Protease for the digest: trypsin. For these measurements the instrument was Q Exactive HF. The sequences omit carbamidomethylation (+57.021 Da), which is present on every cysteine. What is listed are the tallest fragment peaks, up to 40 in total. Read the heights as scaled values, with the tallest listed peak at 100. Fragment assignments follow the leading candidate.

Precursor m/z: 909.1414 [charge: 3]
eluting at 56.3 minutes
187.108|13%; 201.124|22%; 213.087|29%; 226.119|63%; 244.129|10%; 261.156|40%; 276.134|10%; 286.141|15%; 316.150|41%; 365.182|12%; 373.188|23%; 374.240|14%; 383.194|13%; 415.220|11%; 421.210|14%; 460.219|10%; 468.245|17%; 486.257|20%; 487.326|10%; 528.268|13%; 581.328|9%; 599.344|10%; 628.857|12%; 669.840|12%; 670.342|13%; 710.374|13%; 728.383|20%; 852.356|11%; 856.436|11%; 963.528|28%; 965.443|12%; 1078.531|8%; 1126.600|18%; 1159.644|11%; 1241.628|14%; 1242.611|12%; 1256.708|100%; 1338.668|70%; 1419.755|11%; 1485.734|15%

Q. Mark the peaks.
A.
ion	m/z
y(2) +NK	261.156
y(3) +I	374.240
y(4) +L	487.326
y(9)	963.528
y(10) +Y	1126.600
y(11) +D	1241.628
y(12) +P	1338.668
y(12)^2	669.840
y(13) +F	1485.734
b(2) +SI	201.124
b(3) +D	316.150
b(4) +V	415.220
b(5) +A	486.257
b(6) +L	599.344
b(7) +E	728.383
y(2)-NH3	244.129
b(5)-H2O	468.245
b(6)-H2O	581.328
b(7)-H2O	710.374
int PD	213.087
int PQ	226.119
int QF	276.134
int DVA	286.141
int PQF	373.188
int SPQF	460.219
y(12)^2 M+1	670.342

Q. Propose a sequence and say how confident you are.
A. SIDVALEVTSPQFPDYGSGFQLINK (secure, 99%)